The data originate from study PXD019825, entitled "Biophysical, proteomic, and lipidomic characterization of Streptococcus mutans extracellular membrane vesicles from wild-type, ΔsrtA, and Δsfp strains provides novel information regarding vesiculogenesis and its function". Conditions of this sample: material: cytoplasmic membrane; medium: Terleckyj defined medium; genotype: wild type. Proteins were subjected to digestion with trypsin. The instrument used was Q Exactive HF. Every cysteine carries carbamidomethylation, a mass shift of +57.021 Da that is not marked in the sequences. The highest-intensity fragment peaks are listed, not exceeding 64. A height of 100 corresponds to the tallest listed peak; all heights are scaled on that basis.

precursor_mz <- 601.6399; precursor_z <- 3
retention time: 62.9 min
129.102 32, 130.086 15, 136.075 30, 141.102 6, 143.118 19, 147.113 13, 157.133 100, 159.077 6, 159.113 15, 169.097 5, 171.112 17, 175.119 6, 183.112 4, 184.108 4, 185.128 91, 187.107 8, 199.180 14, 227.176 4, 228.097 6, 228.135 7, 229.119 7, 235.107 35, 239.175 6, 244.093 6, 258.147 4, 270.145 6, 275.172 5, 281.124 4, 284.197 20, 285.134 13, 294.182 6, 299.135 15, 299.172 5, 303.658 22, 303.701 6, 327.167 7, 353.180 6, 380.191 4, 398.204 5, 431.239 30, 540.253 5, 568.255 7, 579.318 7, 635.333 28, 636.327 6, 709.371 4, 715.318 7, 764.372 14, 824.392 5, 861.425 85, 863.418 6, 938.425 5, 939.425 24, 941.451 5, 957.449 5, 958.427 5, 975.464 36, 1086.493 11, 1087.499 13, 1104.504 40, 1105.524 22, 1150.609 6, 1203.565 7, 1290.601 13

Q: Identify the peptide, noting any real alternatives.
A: ALVAGTSVENPEGFHFK 0.99

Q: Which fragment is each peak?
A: 129.102 (y1-H2O); 130.086 (y1-NH3); 143.118 (VA-CO internal); 147.113 (y1); 157.133 (a2); 159.077 (GT internal); 159.113 (SV-CO internal); 169.097 (SV-H2O internal); 171.112 (VA internal); 185.128 (b2); 187.107 (SV internal); 228.135 (VAG internal); 229.119 (VE internal); 244.093 (EN internal); 284.197 (b3); 285.134 (FH internal); 294.182 (y2); 431.239 (y3); 568.255 (PEGFH internal); 635.333 (y5); 715.318 (PEGFHF internal); 764.372 (y6); 861.425 (y7); 957.449 (y8-H2O); 958.427 (y8-NH3); 975.464 (y8); 1086.493 (y9-H2O); 1087.499 (y9-NH3); 1104.504 (y9); 1203.565 (y10); 1290.601 (y11)